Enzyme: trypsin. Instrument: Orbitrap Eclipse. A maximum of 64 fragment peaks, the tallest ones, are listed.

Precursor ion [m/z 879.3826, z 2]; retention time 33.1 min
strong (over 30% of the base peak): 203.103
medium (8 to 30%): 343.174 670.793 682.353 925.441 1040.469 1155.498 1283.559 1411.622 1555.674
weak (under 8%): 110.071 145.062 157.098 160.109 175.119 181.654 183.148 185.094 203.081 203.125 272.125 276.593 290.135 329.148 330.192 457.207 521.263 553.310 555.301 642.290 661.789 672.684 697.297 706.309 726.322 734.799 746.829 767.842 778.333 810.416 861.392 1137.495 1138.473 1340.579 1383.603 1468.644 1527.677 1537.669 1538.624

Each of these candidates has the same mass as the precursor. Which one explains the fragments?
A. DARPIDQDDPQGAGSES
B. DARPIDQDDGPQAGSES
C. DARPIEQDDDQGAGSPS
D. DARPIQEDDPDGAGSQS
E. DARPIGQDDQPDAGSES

Answer: C (DARPIEQDDDQGAGSPS). Totals of matched b and y ions: 2 for A, 2 for B, 18 for C, 6 for D and 2 for E.

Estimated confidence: confident
Annotation:
  145.06 int. GS
  185.09 y2-H2O
  203.10 y2
  272.13 y3-H2O
  290.14 y3
  329.15 y4-H2O
  343.17 b3
  457.21 y6-H2O
  553.31 b5
  642.29 b11^2
  661.79 b12-H2O^2
  670.79 b12^2
  682.35 b6
  697.30 b13-H2O^2
  706.31 b13^2
  726.32 b14-NH3^2
  778.33 b15^2
  810.42 b7
  925.44 b8
  1040.47 b9
  1137.50 b10-H2O
  1138.47 b10-NH3
  1155.50 b10
  1283.56 b11
  1340.58 b12
  1411.62 b13
  1468.64 b14
  1527.68 a15
  1537.67 b15-H2O
  1538.62 b15-NH3
  1555.67 b15